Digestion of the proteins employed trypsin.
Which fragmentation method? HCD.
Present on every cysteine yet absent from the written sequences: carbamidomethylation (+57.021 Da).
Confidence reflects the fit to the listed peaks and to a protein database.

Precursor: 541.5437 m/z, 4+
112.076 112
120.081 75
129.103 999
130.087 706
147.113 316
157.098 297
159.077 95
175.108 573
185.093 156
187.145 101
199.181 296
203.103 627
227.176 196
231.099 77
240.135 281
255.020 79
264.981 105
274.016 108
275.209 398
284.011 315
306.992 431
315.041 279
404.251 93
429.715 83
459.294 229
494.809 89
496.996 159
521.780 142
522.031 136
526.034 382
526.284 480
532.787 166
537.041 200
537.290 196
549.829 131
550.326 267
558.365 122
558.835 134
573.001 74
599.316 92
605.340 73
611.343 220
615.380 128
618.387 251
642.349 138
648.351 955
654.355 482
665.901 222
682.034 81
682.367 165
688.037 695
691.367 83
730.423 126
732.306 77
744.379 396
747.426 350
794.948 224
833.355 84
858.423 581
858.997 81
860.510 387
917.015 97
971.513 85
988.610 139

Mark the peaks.
147.113 [y1 +K], 275.209 [y2 +K], 404.251 [y3 +E], 618.387 [y5 +TL], 747.426 [y6 +E], 860.510 [y7 +L], 988.610 [y8 +K], 494.809 [y8++], 558.835 [y9++ +Q], 615.380 [y10++ +I], 665.901 [y11++ +T], 730.423 [y12++ +E], 794.948 [y13++ +E], 858.997 [y14++ +K], 573.001 [y14+++], 611.343 [y15+++ +D], 654.355 [y16+++ +E], 688.037 [y17+++ +T], 203.103 [b2 +TT], 833.355 [b7], 129.103 [y1-H2O], 130.087 [y1-NH3], 549.829 [y9-H2O++], 550.326 [y9-NH3++], 185.093 [b2-H2O], 175.108 [a2], 537.041 [prec-H2O++++], 537.290 [prec-NH3++++], 231.099 [internal-TE]

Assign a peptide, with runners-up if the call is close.
#1 TTEDKEETIQKLETLEKK, 0.99

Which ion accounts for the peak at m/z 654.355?
The signal at m/z 654.355 is annotated y16+++: the last 16 residues (EDKEETIQKLETLEKK), charge 3+.

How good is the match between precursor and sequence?
Calculation gives m/z 541.5402, hence an error of +6.4 ppm.

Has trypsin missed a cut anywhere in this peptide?
Uncut after K5, K11 and K17; total 3.

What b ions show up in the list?
b2 and b7.